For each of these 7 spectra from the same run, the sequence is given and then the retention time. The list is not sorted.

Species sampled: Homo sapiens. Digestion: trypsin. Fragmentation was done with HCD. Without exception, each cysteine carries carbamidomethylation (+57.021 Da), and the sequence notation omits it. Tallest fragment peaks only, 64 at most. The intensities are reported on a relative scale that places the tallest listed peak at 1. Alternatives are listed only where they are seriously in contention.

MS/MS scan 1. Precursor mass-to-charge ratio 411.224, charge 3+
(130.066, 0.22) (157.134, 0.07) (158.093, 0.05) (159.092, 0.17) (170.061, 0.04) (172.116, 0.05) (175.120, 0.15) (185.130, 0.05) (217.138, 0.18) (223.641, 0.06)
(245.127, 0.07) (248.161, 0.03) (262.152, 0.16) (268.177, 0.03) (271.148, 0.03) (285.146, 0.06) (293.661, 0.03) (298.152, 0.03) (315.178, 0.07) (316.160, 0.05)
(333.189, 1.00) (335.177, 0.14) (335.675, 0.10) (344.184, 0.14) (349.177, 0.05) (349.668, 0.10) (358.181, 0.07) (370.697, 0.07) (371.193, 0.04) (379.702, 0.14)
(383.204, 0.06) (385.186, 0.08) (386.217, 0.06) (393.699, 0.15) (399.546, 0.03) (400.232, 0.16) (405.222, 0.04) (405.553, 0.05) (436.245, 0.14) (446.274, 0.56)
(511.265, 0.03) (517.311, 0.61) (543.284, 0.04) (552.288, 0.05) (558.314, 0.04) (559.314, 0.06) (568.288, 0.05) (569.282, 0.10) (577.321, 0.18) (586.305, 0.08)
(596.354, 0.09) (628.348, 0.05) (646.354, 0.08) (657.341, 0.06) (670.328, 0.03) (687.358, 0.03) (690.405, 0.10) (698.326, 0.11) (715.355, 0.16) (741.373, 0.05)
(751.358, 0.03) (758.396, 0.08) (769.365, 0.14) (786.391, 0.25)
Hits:
- KRDWEAIASR, confident
Identified fragments: 175.120 y(1) +R, 262.152 y(2) +S, 333.189 y(3) +A, 446.274 y(4) +I, 223.641 y(4)++, 517.311 y(5) +A, 646.354 y(6) +E, 552.288 y(9)++ +RDW, 400.232 b(3) +KRD, 293.661 b(4)++ +W, 715.355 b(5) +E, 358.181 b(5)++, 786.391 b(6) +A, 393.699 b(6)++, 158.093 y(1)-NH3, 245.127 y(2)-NH3, 315.178 y(3)-H2O, 316.160 y(3)-NH3, 628.348 y(6)-H2O, 543.284 y(9)-H2O++, 268.177 b(2)-NH3, 383.204 b(3)-NH3, 569.282 b(4)-NH3, 285.146 b(4)-NH3++, 698.326 b(5)-NH3, 349.177 b(5)-H2O++, 349.668 b(5)-NH3++, 769.365 b(6)-NH3, 385.186 b(6)-NH3++, 687.358 a(5), 758.396 a(6), 405.222 precursor-H2O+++, 405.553 precursor-NH3+++, 157.134 int AI-CO, 185.130 int AI, 159.092 immonium W
Retention time: 20.5 min

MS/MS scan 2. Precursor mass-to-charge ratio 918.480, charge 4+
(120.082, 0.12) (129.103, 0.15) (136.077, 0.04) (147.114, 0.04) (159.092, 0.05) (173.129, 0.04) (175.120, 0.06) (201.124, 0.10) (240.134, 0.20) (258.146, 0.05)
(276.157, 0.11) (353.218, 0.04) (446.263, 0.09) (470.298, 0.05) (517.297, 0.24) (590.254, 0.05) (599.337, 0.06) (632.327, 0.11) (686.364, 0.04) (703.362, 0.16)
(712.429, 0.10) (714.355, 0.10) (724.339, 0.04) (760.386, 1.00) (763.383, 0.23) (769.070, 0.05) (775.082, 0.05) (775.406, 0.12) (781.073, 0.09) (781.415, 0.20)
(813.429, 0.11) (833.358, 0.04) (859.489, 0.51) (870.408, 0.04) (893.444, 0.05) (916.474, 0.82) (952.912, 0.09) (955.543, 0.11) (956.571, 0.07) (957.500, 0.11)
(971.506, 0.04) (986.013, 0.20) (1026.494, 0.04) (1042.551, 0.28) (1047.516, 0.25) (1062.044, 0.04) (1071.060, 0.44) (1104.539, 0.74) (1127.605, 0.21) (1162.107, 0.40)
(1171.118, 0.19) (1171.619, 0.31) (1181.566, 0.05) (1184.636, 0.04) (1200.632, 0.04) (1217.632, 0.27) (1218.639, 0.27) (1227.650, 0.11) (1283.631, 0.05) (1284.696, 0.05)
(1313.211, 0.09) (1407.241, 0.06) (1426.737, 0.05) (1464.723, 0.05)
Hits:
- VEKLELFPVELEKDEDGLGISIIGMGVGADAGLEK, fairly confident
Identified fragments: 147.114 y(1) +K, 276.157 y(2) +E, 446.263 y(4) +GL, 517.297 y(5) +A, 632.327 y(6) +D, 703.362 y(7) +A, 760.386 y(8) +G, 916.474 y(10) +GV, 1047.516 y(11) +M, 1104.539 y(12) +G, 1217.632 y(13) +I, 470.298 b(4), 599.337 b(5) +E, 712.429 b(6) +L, 859.489 b(7) +F, 1184.636 b(10) +PVE, 957.500 b(16)++, 986.013 b(17)++ +G, 1042.551 b(18)++ +L, 1071.060 b(19)++ +G, 1127.605 b(20)++ +I, 1171.118 b(21)++ +S, 781.073 b(21)+++, 1227.650 b(22)++ +I, 129.103 y(1)-H2O, 258.146 y(2)-H2O, 1062.044 b(19)-H2O++, 1162.107 b(21)-H2O++, 1218.639 b(22)-H2O++, 201.124 a(2), 120.082 immonium F, 1171.619 b(21)++ isotope
Retention time: 53.6 min

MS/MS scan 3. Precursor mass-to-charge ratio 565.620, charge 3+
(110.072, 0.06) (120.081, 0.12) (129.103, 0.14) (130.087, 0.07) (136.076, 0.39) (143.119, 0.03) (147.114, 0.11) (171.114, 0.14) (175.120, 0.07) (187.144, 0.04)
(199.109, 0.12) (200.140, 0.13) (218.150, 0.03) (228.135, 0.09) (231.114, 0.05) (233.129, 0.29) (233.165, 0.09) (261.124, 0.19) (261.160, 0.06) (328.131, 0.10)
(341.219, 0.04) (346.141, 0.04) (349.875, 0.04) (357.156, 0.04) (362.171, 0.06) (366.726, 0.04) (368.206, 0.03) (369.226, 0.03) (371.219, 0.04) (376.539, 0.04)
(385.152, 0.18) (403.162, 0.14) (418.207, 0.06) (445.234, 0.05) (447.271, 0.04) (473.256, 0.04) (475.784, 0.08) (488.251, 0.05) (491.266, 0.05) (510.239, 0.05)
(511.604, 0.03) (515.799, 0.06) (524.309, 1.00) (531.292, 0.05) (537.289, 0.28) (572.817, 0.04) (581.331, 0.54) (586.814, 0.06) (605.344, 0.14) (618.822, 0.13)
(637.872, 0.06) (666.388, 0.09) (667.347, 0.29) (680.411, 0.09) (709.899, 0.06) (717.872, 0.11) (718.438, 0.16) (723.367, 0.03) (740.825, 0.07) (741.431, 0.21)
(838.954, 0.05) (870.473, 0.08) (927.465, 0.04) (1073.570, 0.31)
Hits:
- YPTPYPDELKNMVK, fairly confident
- YPTPYPEDLKNMVK, doubtful
Identified fragments (best match): 147.114 y(1) +K, 491.266 y(4) +NMV, 366.726 y(6)++ +LK, 1073.570 y(9) +PDE, 537.289 y(9)++, 618.822 y(10)++ +Y, 667.347 y(11)++ +P, 445.234 y(11)+++, 717.872 y(12)++ +T, 261.124 b(2) +YP, 362.171 b(3) +T, 129.103 y(1)-H2O, 130.087 y(1)-NH3, 473.256 y(4)-H2O, 233.129 a(2), 136.076 immonium Y
Retention time: 35.8 min

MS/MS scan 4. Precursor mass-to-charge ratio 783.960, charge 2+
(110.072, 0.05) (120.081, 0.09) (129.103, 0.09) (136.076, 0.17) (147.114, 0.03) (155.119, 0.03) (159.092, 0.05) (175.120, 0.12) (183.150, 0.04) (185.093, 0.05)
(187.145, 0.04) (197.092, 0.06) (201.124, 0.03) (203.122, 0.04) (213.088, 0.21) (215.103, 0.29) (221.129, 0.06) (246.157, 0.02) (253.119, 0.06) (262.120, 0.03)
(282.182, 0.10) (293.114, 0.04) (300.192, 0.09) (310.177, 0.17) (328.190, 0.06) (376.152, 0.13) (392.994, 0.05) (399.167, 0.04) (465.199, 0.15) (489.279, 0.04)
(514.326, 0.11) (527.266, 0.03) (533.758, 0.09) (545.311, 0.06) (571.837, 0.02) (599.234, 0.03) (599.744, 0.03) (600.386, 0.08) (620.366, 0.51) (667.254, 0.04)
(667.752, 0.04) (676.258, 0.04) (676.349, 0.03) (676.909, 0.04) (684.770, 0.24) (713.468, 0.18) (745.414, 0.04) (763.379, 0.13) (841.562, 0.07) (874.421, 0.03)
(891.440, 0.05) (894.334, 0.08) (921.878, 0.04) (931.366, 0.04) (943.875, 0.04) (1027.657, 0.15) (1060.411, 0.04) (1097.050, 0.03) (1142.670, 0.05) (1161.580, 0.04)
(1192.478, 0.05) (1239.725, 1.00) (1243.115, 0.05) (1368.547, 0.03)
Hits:
- [Acetyl]-ATIPDWKLQLLAR, fairly confident
Identified fragments: 175.120 y(1) +R, 246.157 y(2) +A, 600.386 y(5) +QLL, 713.468 y(6) +L, 841.562 y(7) +K, 1027.657 y(8) +W, 514.326 y(8)++, 1142.670 y(9) +D, 571.837 y(9)++, 1239.725 y(10) +P, 620.366 y(10)++, 676.909 y(11)++ +I, 215.103 b(2) +[Acetyl]-AT, 328.190 b(3) +I, 197.092 b(2)-H2O, 310.177 b(3)-H2O, 300.192 a(3), 185.093 int PD-CO, 213.088 int PD, 399.167 int PDW, 527.266 int PDWK, 159.092 immonium W
Retention time: 45.2 min

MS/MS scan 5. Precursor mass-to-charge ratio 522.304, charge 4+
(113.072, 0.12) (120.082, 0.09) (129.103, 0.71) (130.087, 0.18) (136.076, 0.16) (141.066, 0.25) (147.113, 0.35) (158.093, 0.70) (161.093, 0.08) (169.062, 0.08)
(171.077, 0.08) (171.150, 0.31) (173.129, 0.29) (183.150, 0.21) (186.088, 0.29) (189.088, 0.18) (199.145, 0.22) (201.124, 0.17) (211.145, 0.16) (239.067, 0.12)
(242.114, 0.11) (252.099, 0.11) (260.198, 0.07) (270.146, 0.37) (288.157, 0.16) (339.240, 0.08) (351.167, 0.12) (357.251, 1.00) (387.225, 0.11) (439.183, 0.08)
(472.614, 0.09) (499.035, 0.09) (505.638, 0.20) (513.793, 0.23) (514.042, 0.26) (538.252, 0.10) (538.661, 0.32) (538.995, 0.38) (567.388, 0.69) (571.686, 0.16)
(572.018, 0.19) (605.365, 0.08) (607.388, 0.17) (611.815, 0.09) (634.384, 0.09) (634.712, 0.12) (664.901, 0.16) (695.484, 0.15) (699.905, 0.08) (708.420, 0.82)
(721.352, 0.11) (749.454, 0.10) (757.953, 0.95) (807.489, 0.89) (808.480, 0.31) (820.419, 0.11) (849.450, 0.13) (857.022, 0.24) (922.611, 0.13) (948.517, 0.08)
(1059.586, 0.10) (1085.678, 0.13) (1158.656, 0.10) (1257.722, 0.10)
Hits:
- NASTVVVSDKYNLKPIPLK, confident
Identified fragments: 147.113 y(1) +K, 260.198 y(2) +L, 357.251 y(3) +P, 567.388 y(5) +PI, 695.484 y(6) +K, 922.611 y(8) +NL, 1085.678 y(9) +Y, 607.388 y(10)++ +K, 664.901 y(11)++ +D, 708.420 y(12)++ +S, 472.614 y(12)+++, 757.953 y(13)++ +V, 505.638 y(13)+++, 807.489 y(14)++ +V, 538.661 y(14)+++, 857.022 y(15)++ +V, 571.686 y(15)+++, 605.365 y(16)+++ +T, 634.384 y(17)+++ +S, 186.088 b(2) +NA, 129.103 y(1)-H2O, 130.087 y(1)-NH3, 339.240 y(3)-H2O, 699.905 y(12)-NH3++, 169.062 b(2)-NH3, 158.093 a(2), 161.093 int ST-CO, 171.077 int ST-H2O, 171.150 int VV-CO, 173.129 int TV-CO, 183.150 int PI-CO, 189.088 int ST, 199.145 int VV, 201.124 int TV, 211.145 int PI, 270.146 int STV-H2O, 288.157 int STV, 387.225 int STVV, 136.076 immonium Y, 538.995 y(14)+++ isotope, 572.018 y(15)+++ isotope
Retention time: 33.7 min

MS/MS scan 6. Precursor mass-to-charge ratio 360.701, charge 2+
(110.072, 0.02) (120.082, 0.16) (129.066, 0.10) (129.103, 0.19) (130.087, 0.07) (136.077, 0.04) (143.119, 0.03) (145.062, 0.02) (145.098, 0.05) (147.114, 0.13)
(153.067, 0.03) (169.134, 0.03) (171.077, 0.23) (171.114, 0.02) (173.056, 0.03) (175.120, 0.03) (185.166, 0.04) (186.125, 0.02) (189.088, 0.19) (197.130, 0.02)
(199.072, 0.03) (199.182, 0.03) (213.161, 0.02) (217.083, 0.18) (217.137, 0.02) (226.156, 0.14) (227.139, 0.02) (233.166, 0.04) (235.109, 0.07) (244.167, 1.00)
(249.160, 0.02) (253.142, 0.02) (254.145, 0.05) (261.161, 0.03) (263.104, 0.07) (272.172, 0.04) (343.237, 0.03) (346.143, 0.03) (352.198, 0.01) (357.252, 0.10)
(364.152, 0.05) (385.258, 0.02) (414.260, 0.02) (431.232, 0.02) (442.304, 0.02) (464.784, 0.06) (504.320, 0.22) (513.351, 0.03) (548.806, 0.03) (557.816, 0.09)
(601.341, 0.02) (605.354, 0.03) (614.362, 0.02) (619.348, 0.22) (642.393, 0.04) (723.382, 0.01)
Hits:
- TDFLPK, confident
Identified fragments: 147.114 y(1) +K, 244.167 y(2) +P, 357.252 y(3) +L, 504.320 y(4) +F, 619.348 y(5) +D, 217.083 b(2) +TD, 364.152 b(3) +F, 129.103 y(1)-H2O, 130.087 y(1)-NH3, 226.156 y(2)-H2O, 227.139 y(2)-NH3, 601.341 y(5)-H2O, 199.072 b(2)-H2O, 346.143 b(3)-H2O, 189.088 a(2), 233.166 int FL-CO, 235.109 int DF-CO, 261.161 int FL, 263.104 int DF, 120.082 immonium F
Retention time: 25.4 min

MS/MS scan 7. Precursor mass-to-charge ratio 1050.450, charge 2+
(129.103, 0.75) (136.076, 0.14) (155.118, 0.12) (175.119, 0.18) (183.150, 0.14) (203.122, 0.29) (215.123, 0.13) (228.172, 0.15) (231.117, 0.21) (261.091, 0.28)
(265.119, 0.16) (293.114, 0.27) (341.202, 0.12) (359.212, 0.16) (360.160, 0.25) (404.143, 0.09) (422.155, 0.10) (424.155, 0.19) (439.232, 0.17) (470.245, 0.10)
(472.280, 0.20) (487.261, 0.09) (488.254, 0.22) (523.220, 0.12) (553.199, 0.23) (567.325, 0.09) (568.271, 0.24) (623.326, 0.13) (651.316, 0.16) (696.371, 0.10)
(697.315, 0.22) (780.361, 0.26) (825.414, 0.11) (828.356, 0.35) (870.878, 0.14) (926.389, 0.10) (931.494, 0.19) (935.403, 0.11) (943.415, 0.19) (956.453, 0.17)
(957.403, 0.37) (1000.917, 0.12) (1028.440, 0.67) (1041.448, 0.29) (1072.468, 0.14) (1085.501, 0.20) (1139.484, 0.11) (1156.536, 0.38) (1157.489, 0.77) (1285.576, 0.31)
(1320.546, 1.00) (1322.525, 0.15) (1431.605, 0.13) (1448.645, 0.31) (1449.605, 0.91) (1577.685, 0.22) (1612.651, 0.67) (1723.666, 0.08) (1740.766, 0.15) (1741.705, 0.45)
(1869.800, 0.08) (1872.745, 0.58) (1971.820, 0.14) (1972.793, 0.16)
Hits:
- KVMEYEYEAEMEETYR, confident
Identified fragments: 175.119 y(1) +R, 439.232 y(3) +TY, 568.271 y(4) +E, 697.315 y(5) +E, 828.356 y(6) +M, 957.403 y(7) +E, 1028.440 y(8) +A, 1157.489 y(9) +E, 1320.546 y(10) +Y, 1449.605 y(11) +E, 1612.651 y(12) +Y, 1741.705 y(13) +E, 1872.745 y(14) +M, 1971.820 y(15) +V, 228.172 b(2) +KV, 359.212 b(3) +M, 488.254 b(4) +E, 651.316 b(5) +Y, 780.361 b(6) +E, 943.415 b(7) +Y, 1072.468 b(8) +E, 1139.484 y(9)-H2O, 1723.666 y(13)-H2O, 341.202 b(3)-H2O, 470.245 b(4)-H2O, 926.389 b(7)-NH3, 623.326 a(5), 1041.448 precursor-H2O++, 203.122 int VM-CO, 231.117 int VM, 261.091 int ME, 265.119 int TY, 293.114 int EY, 360.160 int VME, 404.143 int EYE-H2O, 422.155 int EYE, 424.155 int MEY, 523.220 int VMEY, 553.199 int MEYE, 136.076 immonium Y
Retention time: 33.0 min